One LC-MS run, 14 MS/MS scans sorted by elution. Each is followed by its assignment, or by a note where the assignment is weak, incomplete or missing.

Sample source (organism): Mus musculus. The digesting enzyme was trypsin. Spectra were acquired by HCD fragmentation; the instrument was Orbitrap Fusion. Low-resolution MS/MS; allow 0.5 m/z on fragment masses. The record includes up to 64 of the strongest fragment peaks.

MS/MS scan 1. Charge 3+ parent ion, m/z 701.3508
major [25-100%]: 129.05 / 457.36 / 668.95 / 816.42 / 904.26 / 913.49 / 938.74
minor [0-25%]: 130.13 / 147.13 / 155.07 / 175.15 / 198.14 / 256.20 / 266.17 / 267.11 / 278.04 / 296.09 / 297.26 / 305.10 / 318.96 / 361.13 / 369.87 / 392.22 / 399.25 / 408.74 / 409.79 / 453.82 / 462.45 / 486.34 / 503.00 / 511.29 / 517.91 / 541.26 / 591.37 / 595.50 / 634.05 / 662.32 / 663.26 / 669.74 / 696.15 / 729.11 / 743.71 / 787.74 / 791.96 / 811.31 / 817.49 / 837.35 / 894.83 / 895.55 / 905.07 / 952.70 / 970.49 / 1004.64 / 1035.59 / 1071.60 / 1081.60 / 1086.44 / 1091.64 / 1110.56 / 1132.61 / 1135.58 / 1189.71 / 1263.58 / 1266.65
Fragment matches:
m/z 147.13: y1
m/z 305.10: y3
m/z 392.22: y4
m/z 591.37: y6
m/z 816.42: y8
m/z 408.74: y8++
m/z 913.49: y9
m/z 457.36: y9++
m/z 970.49: y10
m/z 1266.65: y13
m/z 634.05: y13++
m/z 904.26: y18++
m/z 296.09: b2
m/z 1004.64: b9
m/z 503.00: b9++
m/z 1132.61: b10
m/z 1189.71: b11
m/z 595.50: b11++
m/z 791.96: b15++
m/z 129.05: y1-H2O
m/z 938.74: y19-H3PO4++
m/z 198.14: b2-H3PO4
m/z 278.04: b2-H2O
m/z 369.87: b7-H3PO4++
m/z 453.82: b9-H3PO4++
m/z 517.91: b10-H3PO4++
m/z 1091.64: b11-H3PO4
m/z 668.95: prec-H3PO4+++
m/z 817.49: y8 iso1
Rank 1: KS(ph)PSRLSPAQGPPQAQSSAK (0.95)

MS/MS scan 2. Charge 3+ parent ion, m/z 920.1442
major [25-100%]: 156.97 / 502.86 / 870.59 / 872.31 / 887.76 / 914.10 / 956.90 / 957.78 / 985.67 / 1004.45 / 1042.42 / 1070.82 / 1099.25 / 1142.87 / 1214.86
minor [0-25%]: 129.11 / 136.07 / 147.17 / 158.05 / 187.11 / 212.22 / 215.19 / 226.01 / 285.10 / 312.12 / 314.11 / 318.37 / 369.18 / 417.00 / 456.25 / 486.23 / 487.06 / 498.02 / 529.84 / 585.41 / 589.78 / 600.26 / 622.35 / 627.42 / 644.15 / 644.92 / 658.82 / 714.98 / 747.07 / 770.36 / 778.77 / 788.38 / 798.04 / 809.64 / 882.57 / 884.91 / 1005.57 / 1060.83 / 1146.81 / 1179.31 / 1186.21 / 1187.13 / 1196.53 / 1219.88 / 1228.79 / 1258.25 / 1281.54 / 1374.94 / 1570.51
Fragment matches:
m/z 486.23: y4
m/z 585.41: y5
m/z 1004.45: y9
m/z 502.86: y9++
m/z 956.90: y18++
m/z 985.67: y19++
m/z 1042.42: y20++
m/z 1070.82: y21++
m/z 1099.25: y22++
m/z 1142.87: y23++
m/z 1186.21: y24++
m/z 1214.86: y25++
m/z 1258.25: y26++
m/z 129.11: b2
m/z 788.38: b11
m/z 156.97: y1-H2O
m/z 312.12: b5-H2O
m/z 369.18: b6-H2O
m/z 456.25: b7-H2O
m/z 770.36: b11-H2O
m/z 215.19: a4
m/z 600.26: b9-H2O or y17-H2O+++
m/z 914.10: prec-H2O+++
m/z 136.07: imm. Y
m/z 1005.57: y9 iso1
Rank 1: AGGGSGSSGGLGPPGRPYGAIPGQHVTLPR isolated at M+1 (0.90)

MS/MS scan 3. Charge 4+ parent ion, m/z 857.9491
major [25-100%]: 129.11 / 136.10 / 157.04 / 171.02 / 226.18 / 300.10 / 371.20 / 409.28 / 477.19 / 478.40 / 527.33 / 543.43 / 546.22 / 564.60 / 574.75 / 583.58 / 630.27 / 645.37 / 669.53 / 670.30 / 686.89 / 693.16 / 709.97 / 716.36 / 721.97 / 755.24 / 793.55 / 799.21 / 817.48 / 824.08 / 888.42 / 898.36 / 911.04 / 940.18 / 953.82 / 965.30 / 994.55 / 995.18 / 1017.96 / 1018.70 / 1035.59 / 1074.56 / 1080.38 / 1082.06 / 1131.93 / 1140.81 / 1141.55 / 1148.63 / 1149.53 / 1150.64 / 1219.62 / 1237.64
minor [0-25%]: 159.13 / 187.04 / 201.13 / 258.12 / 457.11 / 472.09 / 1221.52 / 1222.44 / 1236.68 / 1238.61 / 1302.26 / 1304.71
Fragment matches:
m/z 409.28: y3
m/z 546.22: y4
m/z 645.37: y5
m/z 716.36: y6
m/z 817.48: y7
m/z 888.42: y8
m/z 1035.59: y9
m/z 1148.63: y10
m/z 371.20: b4
m/z 457.11: b10++
m/z 824.08: b18++
m/z 583.58: b19+++
m/z 953.82: b21++
m/z 1140.81: b25++
m/z 157.04: y1-H2O
m/z 543.43: b12++ or b6
m/z 136.10: imm. Y
m/z 1149.53: y10 iso1
Rank 1: KGQGTAAGNQTAPKPAPATTGTSSVLFATAVHAYR isolated at M+1 (0.98)

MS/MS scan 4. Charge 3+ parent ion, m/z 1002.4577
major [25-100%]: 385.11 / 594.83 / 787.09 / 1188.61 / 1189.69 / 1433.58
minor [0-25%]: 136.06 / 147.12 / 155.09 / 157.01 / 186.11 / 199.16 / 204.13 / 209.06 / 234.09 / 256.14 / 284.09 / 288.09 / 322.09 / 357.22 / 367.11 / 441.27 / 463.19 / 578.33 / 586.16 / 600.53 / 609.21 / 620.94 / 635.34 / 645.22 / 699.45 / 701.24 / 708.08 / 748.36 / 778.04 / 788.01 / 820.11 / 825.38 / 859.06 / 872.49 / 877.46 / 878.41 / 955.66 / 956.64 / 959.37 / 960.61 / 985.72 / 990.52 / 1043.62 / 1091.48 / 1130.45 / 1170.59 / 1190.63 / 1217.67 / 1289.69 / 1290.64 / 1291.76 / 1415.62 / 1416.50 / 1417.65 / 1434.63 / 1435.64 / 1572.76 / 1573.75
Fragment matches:
m/z 147.12: y1
m/z 234.09: y2
m/z 463.19: y4
m/z 578.33: y5
m/z 635.34: y6
m/z 748.36: y7
m/z 877.46: y8
m/z 990.52: y9
m/z 1091.48: y10
m/z 1188.61: y11
m/z 594.83: y11++
m/z 1289.69: y12
m/z 1572.76: y15
m/z 787.09: y15++
m/z 209.06: b2
m/z 322.09: b3
m/z 586.16: b5
m/z 701.24: b6
m/z 872.49: b8
m/z 959.37: b9
m/z 1130.45: b11
m/z 1217.67: b12
m/z 609.21: b12++
m/z 1433.58: b14
m/z 859.06: b17++
m/z 1170.59: y11-H2O
m/z 778.04: y15-H2O++
m/z 1415.62: b14-H2O
m/z 136.06: imm. Y
m/z 878.41: y8 iso1
m/z 1189.69: y11 iso1
m/z 1290.64: y12 iso1
m/z 1416.50: b14-H2O iso1
m/z 1434.63: b14 iso1
m/z 1573.75: y15 iso1
Rank 1: AHLTYN(deam)GNSGNSSEPGETPTLELGDQTSK (0.90)

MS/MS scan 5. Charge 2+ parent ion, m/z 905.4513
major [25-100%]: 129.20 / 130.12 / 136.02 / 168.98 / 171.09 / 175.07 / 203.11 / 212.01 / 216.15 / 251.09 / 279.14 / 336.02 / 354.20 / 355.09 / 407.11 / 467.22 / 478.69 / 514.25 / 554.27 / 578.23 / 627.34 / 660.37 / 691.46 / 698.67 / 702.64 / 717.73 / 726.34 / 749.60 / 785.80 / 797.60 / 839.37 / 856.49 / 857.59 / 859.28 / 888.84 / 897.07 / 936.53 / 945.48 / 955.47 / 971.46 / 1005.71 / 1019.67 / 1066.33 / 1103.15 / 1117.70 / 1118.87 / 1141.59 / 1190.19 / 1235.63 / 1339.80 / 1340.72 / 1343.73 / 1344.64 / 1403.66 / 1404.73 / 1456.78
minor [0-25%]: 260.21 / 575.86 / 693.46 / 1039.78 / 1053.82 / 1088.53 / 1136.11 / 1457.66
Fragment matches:
m/z 175.07: y1
m/z 660.37: y6
m/z 856.49: y8
m/z 971.46: y9
m/z 1141.59: y11
m/z 1343.73: y13
m/z 1456.78: y14
m/z 797.60: y15++
m/z 354.20: b3
m/z 467.22: b4
m/z 554.27: b5
m/z 726.34: b7
m/z 839.37: b8
m/z 575.86: b11++
m/z 1344.64: y13 iso1
m/z 1457.66: y14 iso1
Rank 1: ESHLSN(deam)GLDPVAETAIR (0.98)

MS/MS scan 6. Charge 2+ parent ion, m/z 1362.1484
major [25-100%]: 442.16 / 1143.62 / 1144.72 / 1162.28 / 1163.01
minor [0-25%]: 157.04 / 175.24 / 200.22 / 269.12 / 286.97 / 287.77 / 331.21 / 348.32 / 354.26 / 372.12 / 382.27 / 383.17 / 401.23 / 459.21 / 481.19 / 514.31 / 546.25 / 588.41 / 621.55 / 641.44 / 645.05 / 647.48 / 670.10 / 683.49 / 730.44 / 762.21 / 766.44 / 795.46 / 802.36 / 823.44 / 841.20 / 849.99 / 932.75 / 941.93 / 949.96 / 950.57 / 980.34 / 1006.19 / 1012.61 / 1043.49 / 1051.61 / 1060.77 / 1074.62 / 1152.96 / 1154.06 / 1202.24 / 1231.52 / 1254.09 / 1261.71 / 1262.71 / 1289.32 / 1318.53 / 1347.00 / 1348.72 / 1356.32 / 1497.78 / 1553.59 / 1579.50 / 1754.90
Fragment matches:
m/z 372.12: y3
m/z 459.21: y4
m/z 546.25: y5
m/z 647.48: y6
m/z 762.21: y7
m/z 950.57: y9
m/z 1261.71: y12
m/z 1348.72: y13
m/z 941.93: y18++
m/z 1162.28: y22++
m/z 200.22: b2
m/z 286.97: b3
m/z 841.20: b8
m/z 354.26: y3-H2O
m/z 442.16: y4-NH3
m/z 269.12: b3-H2O
m/z 382.27: b4-H2O
m/z 823.44: b8-H2O
m/z 1754.90: b17-H2O
m/z 1051.61: y10 or b10-H2O
Rank 1: AQSLPSEQPMGTFSPLTTSDTSSPQK isolated at M+1 (0.99)

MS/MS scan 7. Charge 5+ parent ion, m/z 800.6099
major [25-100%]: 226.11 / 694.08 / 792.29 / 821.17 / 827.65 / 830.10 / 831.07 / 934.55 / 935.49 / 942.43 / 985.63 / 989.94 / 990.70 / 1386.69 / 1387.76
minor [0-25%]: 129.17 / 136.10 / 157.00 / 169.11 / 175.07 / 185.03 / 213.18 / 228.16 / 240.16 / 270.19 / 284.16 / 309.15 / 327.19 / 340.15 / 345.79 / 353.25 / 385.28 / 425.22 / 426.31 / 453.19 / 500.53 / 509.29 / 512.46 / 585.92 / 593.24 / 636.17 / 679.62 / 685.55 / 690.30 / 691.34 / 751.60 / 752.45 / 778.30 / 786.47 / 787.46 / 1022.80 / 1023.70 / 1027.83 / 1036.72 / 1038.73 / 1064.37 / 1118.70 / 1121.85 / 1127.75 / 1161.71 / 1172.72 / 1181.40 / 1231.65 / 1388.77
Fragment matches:
m/z 175.07: y1
m/z 425.22: y3
m/z 593.24: y5
m/z 690.30: y6
m/z 345.79: y6++
m/z 934.55: y8
m/z 1161.71: y10
m/z 827.65: y15++
m/z 327.19: b3
m/z 786.47: b13++
m/z 830.10: b14++
m/z 942.43: b16++
m/z 1036.72: b18++
m/z 309.15: b3-H2O
m/z 1127.75: b20-H2O++
m/z 157.00: y1-H2O or y2++
m/z 694.08: b11++ or y12++
m/z 1386.69: y12 or b11
m/z 935.49: y8 iso1
Rank 1: TPKPMMDRWENQGSPQTSLSAPAVPQNLPFPPALHR isolated at M+3 (0.85)

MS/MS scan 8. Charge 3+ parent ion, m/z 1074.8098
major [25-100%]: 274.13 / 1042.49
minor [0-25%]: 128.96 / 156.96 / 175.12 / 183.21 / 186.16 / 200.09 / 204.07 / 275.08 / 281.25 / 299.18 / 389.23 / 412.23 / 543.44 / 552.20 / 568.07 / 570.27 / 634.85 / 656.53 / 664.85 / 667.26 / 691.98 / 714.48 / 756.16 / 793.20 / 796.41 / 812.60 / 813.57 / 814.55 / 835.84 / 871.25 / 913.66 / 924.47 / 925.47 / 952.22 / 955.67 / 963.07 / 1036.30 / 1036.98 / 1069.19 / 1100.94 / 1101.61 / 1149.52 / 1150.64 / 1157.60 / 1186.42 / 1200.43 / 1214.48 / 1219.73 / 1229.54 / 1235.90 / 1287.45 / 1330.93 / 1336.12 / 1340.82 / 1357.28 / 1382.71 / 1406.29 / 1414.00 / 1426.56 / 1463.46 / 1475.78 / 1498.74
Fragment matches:
m/z 175.12: y1
m/z 274.13: y2
m/z 389.23: y3
m/z 552.20: y4
m/z 667.26: y5
m/z 796.41: y6
m/z 924.47: y7
m/z 1200.43: y9
m/z 1406.29: y22++
m/z 200.09: b2
m/z 299.18: b3
m/z 412.23: b4
m/z 812.60: b7
m/z 913.66: b8
m/z 570.27: b10++
m/z 634.85: b11++
m/z 756.16: b13++
m/z 813.57: b14++
m/z 871.25: b15++
m/z 1336.12: b22++
m/z 156.96: y1-H2O
m/z 1357.28: y22-H3PO4++
m/z 1414.00: y23-H3PO4++
m/z 1463.46: y24-H3PO4++
m/z 1498.74: y25-H3PO4++
m/z 963.07: b17-H3PO4++
m/z 1036.98: b18-H3PO4++
m/z 1100.94: b19-H3PO4++
m/z 1229.54: b21-H3PO4++
m/z 1426.56: b24-H3PO4++
m/z 1475.78: b25-H3PO4++
m/z 1069.19: prec-H2O+++
m/z 925.47: y7 iso1
Rank 1: KAVLMIRTPEELEDDS(ph)DFEQEDYDVR (0.95)

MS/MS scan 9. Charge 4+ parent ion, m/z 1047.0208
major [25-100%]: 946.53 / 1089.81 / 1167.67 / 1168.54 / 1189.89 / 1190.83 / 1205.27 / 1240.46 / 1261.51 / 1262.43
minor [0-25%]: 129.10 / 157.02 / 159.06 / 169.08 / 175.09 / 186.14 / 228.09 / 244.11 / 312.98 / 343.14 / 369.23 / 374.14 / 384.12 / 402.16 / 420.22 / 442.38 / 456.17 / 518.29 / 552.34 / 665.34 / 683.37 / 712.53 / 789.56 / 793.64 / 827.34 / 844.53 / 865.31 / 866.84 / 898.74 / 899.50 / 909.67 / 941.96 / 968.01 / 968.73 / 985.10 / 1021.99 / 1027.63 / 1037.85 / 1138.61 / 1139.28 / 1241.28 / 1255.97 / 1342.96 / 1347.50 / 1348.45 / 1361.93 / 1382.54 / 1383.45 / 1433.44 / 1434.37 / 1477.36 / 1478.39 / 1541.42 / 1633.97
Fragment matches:
m/z 175.09: y1
m/z 518.29: y4
m/z 442.38: y7++
m/z 712.53: y12++
m/z 1189.89: y20++
m/z 1240.46: y21++
m/z 1347.50: y23++
m/z 1383.45: y24++
m/z 1477.36: y26++
m/z 1541.42: y27++
m/z 1633.97: y29++
m/z 1089.81: y29+++
m/z 1138.61: y30+++
m/z 1167.67: y31+++
m/z 1205.27: y32+++
m/z 1261.51: y34+++
m/z 1342.96: y37+++
m/z 157.02: b2
m/z 228.09: b3
m/z 402.16: b5
m/z 683.37: b8
m/z 384.12: b5-H2O
m/z 552.34: b7-H2O
m/z 665.34: b8-H2O
m/z 129.10: a2
m/z 946.53: a11
Rank 1: GVASSPAISFGQQSTATLTPSPREEMQ(deam)PMLQAHLDELTR isolated at M+2 (0.35); alternatively GVASSPAISFGQQSTATLTPSPREEMQPMLQAHLDELTR isolated at M+3 (0.35); alternatively GVASSPAISFGQQSTATLTPSPREEMQPMLQ(deam)AHLDELTR isolated at M+2 (0.20)
Deamidation and a 13C precursor both add about 1 Da.

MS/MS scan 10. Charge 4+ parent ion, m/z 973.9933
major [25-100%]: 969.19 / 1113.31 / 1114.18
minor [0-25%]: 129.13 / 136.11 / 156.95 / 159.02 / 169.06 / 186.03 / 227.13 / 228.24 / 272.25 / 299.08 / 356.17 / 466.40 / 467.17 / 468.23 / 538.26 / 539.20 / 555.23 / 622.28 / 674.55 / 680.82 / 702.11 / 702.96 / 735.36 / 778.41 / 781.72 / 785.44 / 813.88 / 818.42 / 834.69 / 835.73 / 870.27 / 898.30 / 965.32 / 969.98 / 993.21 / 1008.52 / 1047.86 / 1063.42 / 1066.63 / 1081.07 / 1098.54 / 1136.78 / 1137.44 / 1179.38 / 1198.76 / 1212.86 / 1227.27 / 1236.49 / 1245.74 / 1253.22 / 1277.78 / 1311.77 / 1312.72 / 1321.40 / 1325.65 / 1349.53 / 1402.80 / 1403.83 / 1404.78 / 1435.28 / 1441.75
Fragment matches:
m/z 272.25: y2
m/z 622.28: y5
m/z 735.36: y6
m/z 1063.42: y9
m/z 1402.80: y12
m/z 702.11: y12++
m/z 1047.86: y28+++
m/z 1113.31: y30+++
m/z 1136.78: y31+++
m/z 186.03: b2
m/z 299.08: b3
m/z 356.17: b4
m/z 555.23: b6
m/z 156.95: y1-H2O
m/z 169.06: b2-NH3
m/z 467.17: b5-NH3
m/z 538.26: b6-NH3
m/z 1179.38: y32+++ or b23-H2O++
m/z 969.19: prec-H2O++++
m/z 136.11: imm. Y
m/z 539.20: b6-NH3 iso1
m/z 1403.83: y12 iso1
Rank 1: QGIGQAPVSATEDSEIRNNAACYLPEISQLLNHVPR isolated at M+2 (0.85)

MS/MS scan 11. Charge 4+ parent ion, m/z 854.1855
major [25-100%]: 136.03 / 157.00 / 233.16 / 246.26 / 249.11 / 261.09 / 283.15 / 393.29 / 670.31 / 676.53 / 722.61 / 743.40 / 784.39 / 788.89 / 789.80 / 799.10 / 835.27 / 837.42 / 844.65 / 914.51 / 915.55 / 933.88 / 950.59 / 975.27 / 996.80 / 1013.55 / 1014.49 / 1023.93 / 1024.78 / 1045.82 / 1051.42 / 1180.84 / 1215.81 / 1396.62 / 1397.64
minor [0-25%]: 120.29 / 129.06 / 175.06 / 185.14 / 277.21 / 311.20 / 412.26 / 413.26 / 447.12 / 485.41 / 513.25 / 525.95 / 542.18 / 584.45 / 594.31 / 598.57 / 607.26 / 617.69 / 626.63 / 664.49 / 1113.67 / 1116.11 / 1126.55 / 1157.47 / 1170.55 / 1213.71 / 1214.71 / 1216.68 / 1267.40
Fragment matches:
m/z 175.06: y1
m/z 413.26: y3
m/z 670.31: y5
m/z 914.51: y7
m/z 1013.55: y8
m/z 1126.55: y9
m/z 1213.71: y10
m/z 607.26: y10++
m/z 950.59: y16++
m/z 1215.81: y21++
m/z 261.09: b2
m/z 233.16: a2
m/z 1051.42: y18++ or y28+++
m/z 120.29: imm. F
m/z 915.55: y7 iso1
m/z 1214.71: y10 iso1
Rank 1: IFPQEGPRGSLQDSVMNLTQSIVMLEQHTR isolated at M+2 (0.90)

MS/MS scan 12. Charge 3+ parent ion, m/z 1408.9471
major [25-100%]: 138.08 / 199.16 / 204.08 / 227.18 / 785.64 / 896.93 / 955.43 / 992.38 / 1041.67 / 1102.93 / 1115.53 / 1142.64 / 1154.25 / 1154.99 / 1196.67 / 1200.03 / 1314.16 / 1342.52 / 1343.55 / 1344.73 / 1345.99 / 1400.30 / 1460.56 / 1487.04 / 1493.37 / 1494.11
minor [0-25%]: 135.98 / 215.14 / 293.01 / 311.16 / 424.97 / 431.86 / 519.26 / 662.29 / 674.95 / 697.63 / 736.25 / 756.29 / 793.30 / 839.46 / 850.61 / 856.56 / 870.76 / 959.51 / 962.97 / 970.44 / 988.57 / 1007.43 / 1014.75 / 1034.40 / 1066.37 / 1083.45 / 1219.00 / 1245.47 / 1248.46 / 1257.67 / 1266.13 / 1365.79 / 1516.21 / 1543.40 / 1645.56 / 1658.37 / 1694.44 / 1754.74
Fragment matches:
m/z 662.29: y6
m/z 793.30: y7
m/z 1257.67: y11
m/z 992.38: y17++
m/z 1041.67: y18++
m/z 1142.64: y20++
m/z 1200.03: y21++
m/z 1314.16: y23++
m/z 1342.52: y24++
m/z 1400.30: y25++
m/z 1493.37: y26++
m/z 227.18: b2
m/z 519.26: b4
m/z 1083.45: b9
m/z 1014.75: b18++
m/z 1066.37: b9-NH3
m/z 199.16: a2
m/z 135.98: imm. Y
Rank 1: LLYESSQDFGVWDGPMDSDVWDSHISYETAMNSTGQR isolated at M+1 (0.90)

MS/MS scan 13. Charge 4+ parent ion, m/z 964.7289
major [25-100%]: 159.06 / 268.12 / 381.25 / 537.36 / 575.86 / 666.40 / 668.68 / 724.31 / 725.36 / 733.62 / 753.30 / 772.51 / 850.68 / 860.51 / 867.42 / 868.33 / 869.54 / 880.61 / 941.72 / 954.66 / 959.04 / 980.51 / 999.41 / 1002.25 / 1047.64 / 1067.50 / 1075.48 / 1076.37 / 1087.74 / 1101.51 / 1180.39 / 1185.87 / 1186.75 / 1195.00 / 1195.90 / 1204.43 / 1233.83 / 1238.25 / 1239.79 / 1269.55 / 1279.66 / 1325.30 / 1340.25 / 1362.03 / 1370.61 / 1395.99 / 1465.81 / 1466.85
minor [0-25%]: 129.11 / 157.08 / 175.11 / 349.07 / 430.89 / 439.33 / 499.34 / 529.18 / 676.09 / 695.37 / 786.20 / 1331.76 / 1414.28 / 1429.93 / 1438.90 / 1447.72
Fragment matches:
m/z 175.11: y1
m/z 349.07: y3
m/z 537.36: y5
m/z 666.40: y6
m/z 753.30: y7
m/z 867.42: y8
m/z 980.51: y9
m/z 1067.50: y10
m/z 1465.81: y14
m/z 381.25: b6++
m/z 860.51: b7
m/z 430.89: b7++
m/z 772.51: b13++
m/z 880.61: b15++
m/z 1002.25: b17++
m/z 668.68: b17+++
m/z 1195.00: b21++
m/z 157.08: y1-H2O
m/z 1447.72: y14-H2O
m/z 159.06: imm. W
m/z 868.33: y8 iso1
m/z 1466.85: y14 iso1
Rank 1: KHLWPVVPDDVEQLCNELSSVPSTLSLNSESTSSR isolated at M+2 (0.90)

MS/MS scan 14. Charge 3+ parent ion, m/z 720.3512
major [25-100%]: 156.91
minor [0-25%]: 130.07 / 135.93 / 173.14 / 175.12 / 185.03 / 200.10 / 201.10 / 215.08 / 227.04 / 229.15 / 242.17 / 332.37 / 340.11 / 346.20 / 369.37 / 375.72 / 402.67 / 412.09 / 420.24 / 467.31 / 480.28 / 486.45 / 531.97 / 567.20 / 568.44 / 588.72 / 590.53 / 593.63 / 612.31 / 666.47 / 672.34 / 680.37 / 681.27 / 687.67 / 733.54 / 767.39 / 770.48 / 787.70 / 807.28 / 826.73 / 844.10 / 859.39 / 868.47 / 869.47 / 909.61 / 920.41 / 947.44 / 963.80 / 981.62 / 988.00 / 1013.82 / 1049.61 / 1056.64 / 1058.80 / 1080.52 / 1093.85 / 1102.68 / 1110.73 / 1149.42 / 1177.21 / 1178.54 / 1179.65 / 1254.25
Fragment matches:
m/z 175.12: y1
m/z 420.24: y4
m/z 567.20: y5
m/z 680.37: y6
m/z 767.39: y7
m/z 868.47: y8
m/z 981.62: y9
m/z 1110.73: y10
m/z 173.14: b3++
m/z 807.28: b7
m/z 920.41: b8
m/z 1049.61: b9
m/z 1178.54: b10
m/z 215.08: y2-NH3
m/z 909.61: y17-H3PO4++
m/z 612.31: b6-H3PO4
m/z 1080.52: b10-H3PO4
m/z 869.47: y8 iso1
m/z 1179.65: b10 iso1
Rank 1: SRTPTS(ph)PLEELTSLFTSGR (0.70); alternatively SRTPT(ph)SPLEELTSLFTSGR (0.15); alternatively SRT(ph)PTSPLEELTSLFTSGR (0.10)
The fragments leave the site open.